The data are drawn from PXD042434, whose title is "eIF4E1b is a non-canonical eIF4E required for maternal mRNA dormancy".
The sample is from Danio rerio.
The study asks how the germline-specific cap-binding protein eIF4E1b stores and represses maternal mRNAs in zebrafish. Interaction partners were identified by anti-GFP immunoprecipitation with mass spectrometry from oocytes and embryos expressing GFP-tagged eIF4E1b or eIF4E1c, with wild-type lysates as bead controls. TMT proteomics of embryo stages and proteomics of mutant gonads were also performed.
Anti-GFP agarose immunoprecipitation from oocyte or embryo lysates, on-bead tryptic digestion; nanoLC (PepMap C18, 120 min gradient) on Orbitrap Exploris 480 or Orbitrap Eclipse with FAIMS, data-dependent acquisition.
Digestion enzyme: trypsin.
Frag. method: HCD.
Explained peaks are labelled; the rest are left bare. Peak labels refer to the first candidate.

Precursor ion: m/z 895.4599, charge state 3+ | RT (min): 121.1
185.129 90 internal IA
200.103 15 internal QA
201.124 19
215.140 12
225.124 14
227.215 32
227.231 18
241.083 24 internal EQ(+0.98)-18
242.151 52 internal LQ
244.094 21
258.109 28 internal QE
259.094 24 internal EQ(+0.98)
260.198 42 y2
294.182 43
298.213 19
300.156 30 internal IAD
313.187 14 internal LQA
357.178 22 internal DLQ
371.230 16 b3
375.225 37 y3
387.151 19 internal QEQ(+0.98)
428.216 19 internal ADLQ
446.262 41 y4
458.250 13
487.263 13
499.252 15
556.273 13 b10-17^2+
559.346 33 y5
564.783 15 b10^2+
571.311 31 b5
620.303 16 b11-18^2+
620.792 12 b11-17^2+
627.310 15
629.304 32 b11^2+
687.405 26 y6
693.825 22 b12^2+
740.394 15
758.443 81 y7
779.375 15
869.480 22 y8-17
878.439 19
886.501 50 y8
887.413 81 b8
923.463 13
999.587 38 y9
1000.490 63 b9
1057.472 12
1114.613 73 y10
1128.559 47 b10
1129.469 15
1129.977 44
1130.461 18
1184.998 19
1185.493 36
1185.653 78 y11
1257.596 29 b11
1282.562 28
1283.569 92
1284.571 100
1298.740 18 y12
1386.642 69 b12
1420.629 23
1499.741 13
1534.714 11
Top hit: KLEAESNDLQEQ(+0.98)IADLQAQIADLK (99%)
Chemical formula: C114H190N30O44
Theoretical neutral mass: 2683.3552 Da
Matched intensity: 65%
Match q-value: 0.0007
From protein: Myosin-11a isoform X1 (myh11a, A0A8M9QFE6)
Position in protein: 1066-1089
Residues whose order the peaks leave open: K1-E3, A4-E5, S6-D8, L23-K24